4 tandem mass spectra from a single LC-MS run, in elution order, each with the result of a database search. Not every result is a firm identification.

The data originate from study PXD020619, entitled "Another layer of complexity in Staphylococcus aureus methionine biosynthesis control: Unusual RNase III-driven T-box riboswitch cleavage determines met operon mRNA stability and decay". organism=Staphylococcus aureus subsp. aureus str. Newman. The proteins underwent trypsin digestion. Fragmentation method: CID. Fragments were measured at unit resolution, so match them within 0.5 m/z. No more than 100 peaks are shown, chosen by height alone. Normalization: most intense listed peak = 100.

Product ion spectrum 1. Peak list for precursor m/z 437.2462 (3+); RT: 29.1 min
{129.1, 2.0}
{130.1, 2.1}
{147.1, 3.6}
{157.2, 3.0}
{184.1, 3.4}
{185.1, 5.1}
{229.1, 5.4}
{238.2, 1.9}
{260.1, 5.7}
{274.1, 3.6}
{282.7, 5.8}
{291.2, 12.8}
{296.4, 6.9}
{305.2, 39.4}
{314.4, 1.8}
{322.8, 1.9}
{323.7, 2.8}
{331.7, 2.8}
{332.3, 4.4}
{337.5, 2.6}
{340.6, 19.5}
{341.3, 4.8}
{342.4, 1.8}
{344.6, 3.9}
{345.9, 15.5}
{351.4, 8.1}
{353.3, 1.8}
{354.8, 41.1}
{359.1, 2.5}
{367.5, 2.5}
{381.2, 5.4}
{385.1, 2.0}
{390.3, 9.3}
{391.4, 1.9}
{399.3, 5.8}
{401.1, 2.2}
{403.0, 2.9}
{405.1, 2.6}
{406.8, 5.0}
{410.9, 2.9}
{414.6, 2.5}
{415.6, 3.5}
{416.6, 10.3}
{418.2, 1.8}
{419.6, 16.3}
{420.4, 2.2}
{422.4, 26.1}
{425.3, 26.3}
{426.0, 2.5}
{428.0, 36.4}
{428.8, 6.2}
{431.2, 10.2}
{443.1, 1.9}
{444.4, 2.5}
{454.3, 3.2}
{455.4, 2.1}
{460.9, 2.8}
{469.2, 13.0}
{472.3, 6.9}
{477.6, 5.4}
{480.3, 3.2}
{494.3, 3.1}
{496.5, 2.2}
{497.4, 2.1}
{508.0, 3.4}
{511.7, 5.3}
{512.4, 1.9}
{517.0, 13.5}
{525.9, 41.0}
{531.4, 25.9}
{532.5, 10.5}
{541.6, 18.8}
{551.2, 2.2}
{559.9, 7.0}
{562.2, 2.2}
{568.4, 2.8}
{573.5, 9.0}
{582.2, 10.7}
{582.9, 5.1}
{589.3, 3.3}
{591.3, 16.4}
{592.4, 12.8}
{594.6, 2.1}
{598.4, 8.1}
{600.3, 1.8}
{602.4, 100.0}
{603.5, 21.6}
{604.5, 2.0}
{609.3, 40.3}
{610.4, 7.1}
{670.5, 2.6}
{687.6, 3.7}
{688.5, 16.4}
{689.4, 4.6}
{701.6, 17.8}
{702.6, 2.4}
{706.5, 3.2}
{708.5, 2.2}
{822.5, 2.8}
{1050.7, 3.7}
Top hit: (+57.02)-GNKDHVASALIK
How sure: high
Close rivals: none close
Elemental formula: C56H96N18O18
Precursor error: +1.4 ppm
From protein: 5-methyltetrahydropteroyltriglutamate--homocysteine methyltransferase (metE, A6QE38)
What each peak is:
- 147.1: y1
- 229.1: b2
- 260.1: y2
- 305.2: b5(2+)
- 345.9: b6-H2O(2+)
- 351.4: y7(2+)
- 354.8: b6(2+)
- 390.3: b7(2+)
- 419.6: y8(2+)
- 444.4: y4
- 469.2: b9(2+)
- 472.3: b4
- 517.0: b10-H2O(2+)
- 525.9: b10(2+)
- 531.4: y5
- 532.5: y5 iso1
- 541.6: y10(2+)
- 573.5: b11-H2O(2+)
- 582.2: b11(2+)
- 591.3: b5-H2O
- 598.4: y11(2+)
- 602.4: y6
- 603.5: y6 iso1
- 609.3: b5
- 610.4: b5 iso1
- 701.6: y7
- 702.6: y7 iso1
- 708.5: b6

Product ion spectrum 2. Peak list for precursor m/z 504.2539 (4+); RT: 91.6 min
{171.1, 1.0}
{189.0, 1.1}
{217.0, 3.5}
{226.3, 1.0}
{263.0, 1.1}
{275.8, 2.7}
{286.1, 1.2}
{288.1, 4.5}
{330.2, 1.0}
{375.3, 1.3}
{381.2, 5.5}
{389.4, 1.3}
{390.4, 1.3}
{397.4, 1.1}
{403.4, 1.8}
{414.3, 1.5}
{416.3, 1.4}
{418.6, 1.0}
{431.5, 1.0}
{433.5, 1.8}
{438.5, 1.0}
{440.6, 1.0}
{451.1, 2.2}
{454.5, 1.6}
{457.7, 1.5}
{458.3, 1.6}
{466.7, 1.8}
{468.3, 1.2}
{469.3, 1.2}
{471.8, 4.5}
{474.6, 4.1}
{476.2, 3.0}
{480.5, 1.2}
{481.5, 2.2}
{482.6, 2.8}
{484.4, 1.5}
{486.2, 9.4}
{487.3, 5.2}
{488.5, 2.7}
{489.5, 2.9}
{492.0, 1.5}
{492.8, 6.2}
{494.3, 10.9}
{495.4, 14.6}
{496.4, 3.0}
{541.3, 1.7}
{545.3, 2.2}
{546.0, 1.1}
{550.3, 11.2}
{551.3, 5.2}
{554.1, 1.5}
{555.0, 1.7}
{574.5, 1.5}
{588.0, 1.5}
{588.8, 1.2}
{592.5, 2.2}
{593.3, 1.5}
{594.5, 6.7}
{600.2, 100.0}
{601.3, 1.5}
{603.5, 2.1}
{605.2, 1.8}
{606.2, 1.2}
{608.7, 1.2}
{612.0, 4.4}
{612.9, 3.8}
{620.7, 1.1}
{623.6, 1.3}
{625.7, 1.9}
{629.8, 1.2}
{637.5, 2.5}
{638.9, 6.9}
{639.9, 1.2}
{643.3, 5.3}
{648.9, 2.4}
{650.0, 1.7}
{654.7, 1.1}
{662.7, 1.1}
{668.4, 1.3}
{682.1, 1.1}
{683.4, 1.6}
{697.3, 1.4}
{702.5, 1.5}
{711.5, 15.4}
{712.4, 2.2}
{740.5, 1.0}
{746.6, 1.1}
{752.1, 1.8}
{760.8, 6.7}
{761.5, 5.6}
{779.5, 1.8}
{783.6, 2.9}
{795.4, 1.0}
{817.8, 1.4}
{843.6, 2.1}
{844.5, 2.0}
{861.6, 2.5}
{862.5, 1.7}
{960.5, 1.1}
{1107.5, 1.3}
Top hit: (+57.02)-SEYHEQYLKDAVLSFK
How sure: very low
Close rivals: SEYH(+57.02)EQYLKDAVLSFK (very low)
What each peak is, taking the likeliest candidate:
- 381.2: y3
- 476.2: y4-H2O
- 494.3: y4
- 592.5: y10(2+)
- 711.5: b11(2+)
- 760.8: b12(2+)

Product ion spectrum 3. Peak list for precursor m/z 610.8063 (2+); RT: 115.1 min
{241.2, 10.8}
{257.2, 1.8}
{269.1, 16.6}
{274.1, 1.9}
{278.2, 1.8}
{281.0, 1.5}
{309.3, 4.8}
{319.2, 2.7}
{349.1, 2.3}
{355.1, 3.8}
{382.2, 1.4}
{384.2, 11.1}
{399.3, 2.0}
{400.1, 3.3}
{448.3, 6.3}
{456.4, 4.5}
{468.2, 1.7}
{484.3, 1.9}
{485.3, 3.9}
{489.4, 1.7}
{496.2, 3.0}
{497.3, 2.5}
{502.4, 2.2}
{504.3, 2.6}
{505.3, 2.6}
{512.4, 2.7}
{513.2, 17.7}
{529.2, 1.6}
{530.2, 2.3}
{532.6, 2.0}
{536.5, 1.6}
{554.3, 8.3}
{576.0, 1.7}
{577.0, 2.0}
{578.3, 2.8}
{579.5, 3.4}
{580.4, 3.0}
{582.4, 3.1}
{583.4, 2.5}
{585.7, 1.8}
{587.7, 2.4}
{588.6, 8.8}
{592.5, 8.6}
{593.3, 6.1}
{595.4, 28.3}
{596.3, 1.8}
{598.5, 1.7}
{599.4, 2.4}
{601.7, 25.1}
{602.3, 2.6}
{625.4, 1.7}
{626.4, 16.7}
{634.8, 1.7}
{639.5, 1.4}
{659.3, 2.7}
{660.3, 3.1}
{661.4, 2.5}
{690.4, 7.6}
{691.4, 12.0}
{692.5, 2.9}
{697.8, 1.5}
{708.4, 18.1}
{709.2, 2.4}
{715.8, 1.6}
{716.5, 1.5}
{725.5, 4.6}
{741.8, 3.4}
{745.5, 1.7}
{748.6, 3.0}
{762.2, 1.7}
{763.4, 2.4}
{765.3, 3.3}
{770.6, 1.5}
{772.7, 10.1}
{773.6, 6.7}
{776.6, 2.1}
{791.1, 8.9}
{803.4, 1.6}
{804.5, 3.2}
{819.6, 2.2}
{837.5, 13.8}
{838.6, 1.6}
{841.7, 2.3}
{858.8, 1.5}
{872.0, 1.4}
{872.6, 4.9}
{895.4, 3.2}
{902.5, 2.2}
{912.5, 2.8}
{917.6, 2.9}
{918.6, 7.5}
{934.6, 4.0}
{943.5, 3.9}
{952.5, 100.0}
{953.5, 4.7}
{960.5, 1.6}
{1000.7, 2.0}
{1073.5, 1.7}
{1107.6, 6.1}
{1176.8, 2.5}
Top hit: none found

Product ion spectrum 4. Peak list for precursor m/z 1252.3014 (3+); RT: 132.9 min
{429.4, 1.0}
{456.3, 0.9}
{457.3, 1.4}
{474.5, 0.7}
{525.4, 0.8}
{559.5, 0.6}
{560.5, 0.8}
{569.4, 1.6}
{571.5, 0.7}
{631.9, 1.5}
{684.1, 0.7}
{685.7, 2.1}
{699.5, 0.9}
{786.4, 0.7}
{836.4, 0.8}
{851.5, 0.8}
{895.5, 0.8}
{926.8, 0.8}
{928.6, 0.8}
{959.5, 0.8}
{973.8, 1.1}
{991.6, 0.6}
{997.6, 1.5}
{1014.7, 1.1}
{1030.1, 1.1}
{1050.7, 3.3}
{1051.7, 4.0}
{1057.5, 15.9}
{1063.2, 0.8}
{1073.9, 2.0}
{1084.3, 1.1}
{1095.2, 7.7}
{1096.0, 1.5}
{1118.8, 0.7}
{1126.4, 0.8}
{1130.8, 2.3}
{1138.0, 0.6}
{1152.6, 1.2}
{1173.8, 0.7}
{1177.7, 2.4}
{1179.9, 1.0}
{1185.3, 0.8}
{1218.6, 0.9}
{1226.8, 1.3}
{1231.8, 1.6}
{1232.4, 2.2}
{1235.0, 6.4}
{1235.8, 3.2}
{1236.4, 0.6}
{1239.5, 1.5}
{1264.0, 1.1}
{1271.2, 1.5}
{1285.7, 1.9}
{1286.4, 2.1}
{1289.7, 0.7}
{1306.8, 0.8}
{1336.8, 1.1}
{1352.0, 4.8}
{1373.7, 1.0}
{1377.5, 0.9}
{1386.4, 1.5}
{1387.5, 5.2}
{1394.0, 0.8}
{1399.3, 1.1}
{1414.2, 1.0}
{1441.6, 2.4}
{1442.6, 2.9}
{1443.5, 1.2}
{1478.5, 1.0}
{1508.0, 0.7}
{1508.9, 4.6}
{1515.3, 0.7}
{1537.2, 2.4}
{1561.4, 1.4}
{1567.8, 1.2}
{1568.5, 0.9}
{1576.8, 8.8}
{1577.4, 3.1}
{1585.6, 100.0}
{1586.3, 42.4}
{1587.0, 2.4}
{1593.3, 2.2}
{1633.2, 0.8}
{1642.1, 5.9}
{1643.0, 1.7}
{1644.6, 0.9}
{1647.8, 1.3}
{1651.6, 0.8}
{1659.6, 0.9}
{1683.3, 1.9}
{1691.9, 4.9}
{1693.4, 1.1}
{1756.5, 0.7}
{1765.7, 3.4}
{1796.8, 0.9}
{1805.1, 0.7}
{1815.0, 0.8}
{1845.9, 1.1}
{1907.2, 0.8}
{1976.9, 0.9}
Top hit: QVFVIPGNEAMTPIAEVHTEISEPDHQAILDFAK(+8.01)
How sure: low
Close rivals: none close
What each peak is:
- 1050.7: y9
- 1235.0: y22(2+)
- 1691.9: b31(2+)
- 1765.7: b32(2+)